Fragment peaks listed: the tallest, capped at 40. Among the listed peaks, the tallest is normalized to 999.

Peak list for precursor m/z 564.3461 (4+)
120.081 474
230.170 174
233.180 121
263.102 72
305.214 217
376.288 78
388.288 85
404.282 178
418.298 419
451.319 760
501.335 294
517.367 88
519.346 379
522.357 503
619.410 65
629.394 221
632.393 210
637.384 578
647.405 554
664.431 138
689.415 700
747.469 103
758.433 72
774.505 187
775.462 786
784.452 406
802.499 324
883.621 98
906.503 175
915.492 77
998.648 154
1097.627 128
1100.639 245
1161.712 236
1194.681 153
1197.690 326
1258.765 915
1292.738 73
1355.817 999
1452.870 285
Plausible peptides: {"[+304.2071]-VLDGIPPPYDK[+304.2071]K[+304.2071]": "very high"}
Elemental formula: C87[13C]21H175N17[15N]6O27 | Theoretical neutral mass: 2253.3554 Da | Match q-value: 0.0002 | Order not fixed by the main ion series: none
Ions assigned:
120.081 474 unknown
230.170 174 unknown
233.180 121 unknown
263.102 72 unknown
305.214 217 tag ion
376.288 78 a1
388.288 85 unknown
404.282 178 b1
418.298 419 unknown
451.319 760 y1
501.335 294 unknown
517.367 88 b2
519.346 379 unknown
522.357 503 unknown
619.410 65 unknown
629.394 221 unknown
632.393 210 b3
637.384 578 unknown
647.405 554 unknown
664.431 138 unknown
689.415 700 b4
747.469 103 unknown
758.433 72 unknown
774.505 187 a5
775.462 786 unknown
784.452 406 unknown
802.499 324 b5
883.621 98 y2
906.503 175 unknown
915.492 77 unknown
998.648 154 y3
1097.627 128 unknown
1100.639 245 unknown
1161.712 236 y4
1194.681 153 unknown
1197.690 326 unknown
1258.765 915 y5
1292.738 73 unknown
1355.817 999 y6
1452.870 285 y7

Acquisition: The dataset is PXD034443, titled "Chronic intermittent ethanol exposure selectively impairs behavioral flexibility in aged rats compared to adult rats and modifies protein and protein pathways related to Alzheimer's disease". Organism: Rattus norvegicus. Experimental condition: material: hippocampus; time: aged (70 weeks old at start); tmt mix: ethanol gavage and water gavage rats; fraction: 11. Cleavage enzyme: trypsin. The instrument used was Q Exactive HF.